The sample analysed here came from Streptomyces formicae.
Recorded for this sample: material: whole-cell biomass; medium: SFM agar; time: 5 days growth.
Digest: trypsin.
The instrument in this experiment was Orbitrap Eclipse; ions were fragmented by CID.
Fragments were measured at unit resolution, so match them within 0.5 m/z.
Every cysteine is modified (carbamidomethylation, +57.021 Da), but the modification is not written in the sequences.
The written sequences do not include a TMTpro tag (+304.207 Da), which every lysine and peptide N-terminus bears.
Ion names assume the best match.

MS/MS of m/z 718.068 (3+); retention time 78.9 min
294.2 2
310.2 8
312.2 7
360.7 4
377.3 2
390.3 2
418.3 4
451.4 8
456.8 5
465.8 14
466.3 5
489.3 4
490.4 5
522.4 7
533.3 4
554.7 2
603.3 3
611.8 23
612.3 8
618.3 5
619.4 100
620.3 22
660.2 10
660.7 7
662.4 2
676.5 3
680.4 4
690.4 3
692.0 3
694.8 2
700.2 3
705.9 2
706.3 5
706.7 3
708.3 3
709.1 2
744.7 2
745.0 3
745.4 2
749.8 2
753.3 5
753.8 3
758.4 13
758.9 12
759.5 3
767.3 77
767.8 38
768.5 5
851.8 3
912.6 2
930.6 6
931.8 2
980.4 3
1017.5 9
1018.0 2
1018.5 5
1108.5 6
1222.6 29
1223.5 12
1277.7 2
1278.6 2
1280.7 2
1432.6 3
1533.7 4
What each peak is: y(3)^2+ 310.2, y(4)^2+ 360.7, y(1) 451.4, y(6)^2+ 465.8, y(2) 522.4, b(2) 533.3, b(7)^2+ 554.7, b(8)^2+ 611.8, y(3) 619.4, y(3) iso1 620.3, b(9)^2+ 660.2, b(3)-H2O 662.4, b(3) 680.4, b(11)-H2O^2+ 758.4, b(11)^2+ 767.3, y(6)-H2O 912.6, y(6) 930.6, b(6) 980.4, b(7) 1108.5, b(8) 1222.6, b(8) iso1 1223.5, b(10) 1432.6, b(11) 1533.7
ID: DIFGDQQNPLTPAK [99%]
Modified residues: only the fixed ones
Calculated mass: 2151.1821 Da
Bonds covered: 10 of 13
Taxon: Streptomyces formicae